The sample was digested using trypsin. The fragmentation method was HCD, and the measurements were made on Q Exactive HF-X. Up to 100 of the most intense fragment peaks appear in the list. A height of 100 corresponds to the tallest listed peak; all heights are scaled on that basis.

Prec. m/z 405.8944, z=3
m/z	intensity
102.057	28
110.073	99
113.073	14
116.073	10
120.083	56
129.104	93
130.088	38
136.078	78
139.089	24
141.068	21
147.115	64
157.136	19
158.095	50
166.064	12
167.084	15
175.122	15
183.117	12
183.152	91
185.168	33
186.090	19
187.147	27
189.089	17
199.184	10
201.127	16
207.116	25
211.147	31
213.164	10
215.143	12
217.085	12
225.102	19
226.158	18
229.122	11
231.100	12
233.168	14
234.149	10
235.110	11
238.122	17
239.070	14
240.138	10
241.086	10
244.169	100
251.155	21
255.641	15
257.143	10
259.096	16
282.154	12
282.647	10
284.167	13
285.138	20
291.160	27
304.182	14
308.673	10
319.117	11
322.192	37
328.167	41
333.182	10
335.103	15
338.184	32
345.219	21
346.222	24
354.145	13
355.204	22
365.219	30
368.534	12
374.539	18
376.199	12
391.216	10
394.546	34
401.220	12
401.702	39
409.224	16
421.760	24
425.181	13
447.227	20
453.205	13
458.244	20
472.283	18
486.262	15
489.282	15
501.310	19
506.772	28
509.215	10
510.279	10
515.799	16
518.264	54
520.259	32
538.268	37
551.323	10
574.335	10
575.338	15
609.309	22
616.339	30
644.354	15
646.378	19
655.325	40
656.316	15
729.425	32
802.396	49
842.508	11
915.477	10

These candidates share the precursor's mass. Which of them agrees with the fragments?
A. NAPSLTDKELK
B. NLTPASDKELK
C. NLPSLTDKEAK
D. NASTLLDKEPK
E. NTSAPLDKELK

Candidate D, NASTLLDKEPK. Totals of matched b and y ions: 3 for A, 1 for B, 1 for C, 11 for D and 3 for E.

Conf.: 90%
Peak annotations: y1 = 147.115; y2 = 244.169; y4 = 501.310; y5 = 616.339; y5(2+) = 308.673; y6 = 729.425; y6(2+) = 365.219; y7 = 842.508; y7(2+) = 421.760; y8(2+) = 472.283; y9(2+) = 515.799; y10(2+) = 551.323; b2 = 186.090; y1-H2O = 129.104; y1-NH3 = 130.088; y2-H2O = 226.158; y3-H2O = 355.204; a2 = 158.095; immonium E = 102.057
Probably co-isolated: AIHSEAPIFHANGEK (4+, m/z 405.96): b3 = 322.192; y3 = 333.182; b4 = 409.224; y4 = 447.227; y5 = 518.264; b5 = 538.268; b6 = 609.309; y6 = 655.325; y7 = 802.396; y8 = 915.477